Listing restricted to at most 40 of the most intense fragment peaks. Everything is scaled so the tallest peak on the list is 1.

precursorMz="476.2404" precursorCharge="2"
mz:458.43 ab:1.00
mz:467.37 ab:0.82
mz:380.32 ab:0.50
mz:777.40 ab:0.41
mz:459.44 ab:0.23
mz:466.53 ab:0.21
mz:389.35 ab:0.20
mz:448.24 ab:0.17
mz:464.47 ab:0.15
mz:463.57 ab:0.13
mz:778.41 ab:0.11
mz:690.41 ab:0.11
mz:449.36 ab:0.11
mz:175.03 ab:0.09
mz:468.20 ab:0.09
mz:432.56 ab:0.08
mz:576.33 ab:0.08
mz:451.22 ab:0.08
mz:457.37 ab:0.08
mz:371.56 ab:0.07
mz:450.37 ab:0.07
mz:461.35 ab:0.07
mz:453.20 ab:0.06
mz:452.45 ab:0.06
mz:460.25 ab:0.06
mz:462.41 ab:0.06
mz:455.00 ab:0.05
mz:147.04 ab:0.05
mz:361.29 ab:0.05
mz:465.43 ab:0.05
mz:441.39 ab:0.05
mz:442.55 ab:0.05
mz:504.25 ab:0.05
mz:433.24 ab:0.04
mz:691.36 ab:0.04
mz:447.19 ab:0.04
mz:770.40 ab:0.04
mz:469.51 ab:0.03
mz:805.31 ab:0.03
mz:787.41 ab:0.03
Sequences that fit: {"SSSNQSTIK": "99%"}
Chemical formula: C37H66N12O17; Theoretical neutral mass: 950.4669 Da; Cleavages seen: 6 of 8; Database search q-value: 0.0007; Observed mass: 950.466 Da; Residues the ladder does not order: T7-I8
Identified fragments:
* 361.29 = y3
* 448.24 = y4
* 576.33 = y5
* 690.41 = y6
* 777.40 = y7
* 389.35 = y7 2+
* 175.03 = b2
* 504.25 = b5
* 805.31 = b8
* 380.32 = y7-H2O 2+
* 787.41 = b8-H2O
* 467.37 = p-H2O 2+
* 691.36 = y6 M+1
* 778.41 = y7 M+1

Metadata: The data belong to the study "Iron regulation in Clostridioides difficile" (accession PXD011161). Source species: Clostridioides difficile 050-P50-2011. The sample: material: cells (cytoplasmic proteome); genotype: wild type; treatment: high iron; dose: 15 µM iron; time: exponential growth phase; medium: Clostridium difficile minimal medium (CDMM). Protein digestion was performed with trypsin. MS instrument: LTQ Orbitrap Elite | fragmentation: CID. Fragment m/z values are accurate only to about 0.5.